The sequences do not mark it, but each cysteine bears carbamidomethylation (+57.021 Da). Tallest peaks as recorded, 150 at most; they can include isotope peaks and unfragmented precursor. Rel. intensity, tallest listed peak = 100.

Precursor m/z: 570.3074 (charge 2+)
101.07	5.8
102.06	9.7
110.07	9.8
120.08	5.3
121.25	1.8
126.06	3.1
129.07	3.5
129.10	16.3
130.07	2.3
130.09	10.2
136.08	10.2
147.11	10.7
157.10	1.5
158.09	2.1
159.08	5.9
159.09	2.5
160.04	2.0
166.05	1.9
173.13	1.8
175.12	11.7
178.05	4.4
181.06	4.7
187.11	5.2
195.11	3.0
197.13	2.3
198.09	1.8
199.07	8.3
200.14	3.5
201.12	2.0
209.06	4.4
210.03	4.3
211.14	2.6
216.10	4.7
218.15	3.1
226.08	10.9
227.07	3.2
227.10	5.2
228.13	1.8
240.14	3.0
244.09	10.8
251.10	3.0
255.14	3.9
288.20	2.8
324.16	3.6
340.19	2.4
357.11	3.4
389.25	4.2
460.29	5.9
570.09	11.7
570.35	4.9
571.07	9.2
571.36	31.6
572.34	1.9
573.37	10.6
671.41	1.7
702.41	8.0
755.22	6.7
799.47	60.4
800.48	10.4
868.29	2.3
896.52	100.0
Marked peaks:
ion	m/z
y1+ +R	175.12
y2+ +L	288.20
y3+ +T	389.25
y4+ +A	460.29
y5+ +L	573.37
y6+ +E	702.41
y7+ +P	799.47
y8+ +P	896.52
b2+ +EN	244.09
y1-NH3+	158.09
b2-H2O+	226.08
b2-NH3+	227.07
a1+	102.06
a2+	216.10
internal PP	195.11
internal PE	227.10
internal PPE	324.16
internal PEL	340.19
Candidate: ENPPELATLR (99%)
Chemical formula: C49H82N14O17; Calculated monoisotopic mass: 1138.5982 Da; Backbone bonds with an ion: 8 of 9; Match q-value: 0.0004; Observed mass: 1138.600 Da

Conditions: The proteins were cleaved with trypsin. The mass spectrometer was Orbitrap Fusion. Fragments with a clear isotope pattern were recalculated as singly charged ions.